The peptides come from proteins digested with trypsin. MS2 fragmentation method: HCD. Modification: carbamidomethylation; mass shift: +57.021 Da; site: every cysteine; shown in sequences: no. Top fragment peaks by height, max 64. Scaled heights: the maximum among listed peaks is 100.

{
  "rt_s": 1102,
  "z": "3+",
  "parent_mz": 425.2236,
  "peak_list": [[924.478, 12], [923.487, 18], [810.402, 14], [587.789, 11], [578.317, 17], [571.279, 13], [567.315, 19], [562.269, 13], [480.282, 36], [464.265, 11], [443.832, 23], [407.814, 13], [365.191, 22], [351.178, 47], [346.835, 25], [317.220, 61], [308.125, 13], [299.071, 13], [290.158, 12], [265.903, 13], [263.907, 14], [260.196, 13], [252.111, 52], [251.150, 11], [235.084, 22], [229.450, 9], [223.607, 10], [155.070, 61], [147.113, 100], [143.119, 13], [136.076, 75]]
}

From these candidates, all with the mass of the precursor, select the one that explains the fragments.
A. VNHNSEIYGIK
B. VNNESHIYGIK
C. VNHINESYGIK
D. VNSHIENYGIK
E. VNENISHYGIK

C = VNHINESYGIK. b and y ions matched to peaks: 7 for A, 5 for B, 10 for C, 5 for D and 5 for E.

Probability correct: 99%
Fragment matches: 147.11 is y1 | 260.20 is y2 | 317.22 is y3 | 480.28 is y4 | 567.32 is y5 | 810.40 is y7 | 923.49 is y8 | 587.79 is y10++ | 351.18 is b3 | 464.27 is b4 | 251.15 is int(HI) | 252.11 is int(NH) | 308.13 is int(SYG) | 365.19 is int(NHI) | 136.08 is Y immonium